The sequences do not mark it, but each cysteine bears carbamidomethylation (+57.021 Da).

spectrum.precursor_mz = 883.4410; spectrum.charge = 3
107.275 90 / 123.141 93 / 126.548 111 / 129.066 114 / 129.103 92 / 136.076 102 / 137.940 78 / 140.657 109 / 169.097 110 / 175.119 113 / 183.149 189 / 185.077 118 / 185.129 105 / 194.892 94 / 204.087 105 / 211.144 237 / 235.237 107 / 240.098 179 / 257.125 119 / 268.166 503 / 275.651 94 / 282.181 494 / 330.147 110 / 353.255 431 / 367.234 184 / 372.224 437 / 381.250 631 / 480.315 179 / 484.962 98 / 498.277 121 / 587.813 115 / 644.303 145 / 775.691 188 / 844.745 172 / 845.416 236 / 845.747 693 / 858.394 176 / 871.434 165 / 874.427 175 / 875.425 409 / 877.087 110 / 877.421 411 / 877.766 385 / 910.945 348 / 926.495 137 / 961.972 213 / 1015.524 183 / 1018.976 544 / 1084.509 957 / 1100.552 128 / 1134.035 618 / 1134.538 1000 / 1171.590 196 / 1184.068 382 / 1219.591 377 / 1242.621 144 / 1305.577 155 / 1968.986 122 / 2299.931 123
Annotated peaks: y(3) at 372.224 | y(8) at 926.495 | y(10) at 1100.552 | y(11) at 1171.590 | y(12) at 1242.621 | y(18)++ at 875.425 | y(19)++ at 910.945 | y(21)++ at 1018.976 | y(22)++ at 1084.509 | y(23)++ at 1134.035 | y(26)+++ at 845.416 | b(2) at 211.144 | b(3) at 282.181 | b(4) at 381.250 | b(5) at 480.315 | y(1)-H2O at 129.103 | a(2) at 183.149 | a(4) at 353.255 | precursor-NH3+++ at 877.421 | int. AG at 129.066 | int. PA at 169.097 | int. AGQ at 257.125 | int. PAV at 268.166 | int. PAVV at 367.234 | y(26)+++ iso1 at 845.747 | y(23)++ iso1 at 1134.538
Candidates, best first:
- LPAVVMDTAGQAGGHAASSPEISQPQK picked at isotope +1, probability 90%
Molecular formula: C112H183N33O39S | Calculated monoisotopic mass: 2646.3072 Da | Intensity explained: 66% | Bond coverage: 13 of 26 | Protein match: ETS domain-containing protein Elk-1 (ELK1, P19419) | Protein positions: 286-312 | Species: Homo sapiens | Order not fixed by the main ion series: D7-T8, G10-H15, P20-Q24, P25-K27

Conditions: The sample was prepared from Homo sapiens. Proteins were cut into peptides with trypsin. Fragmentation method: HCD.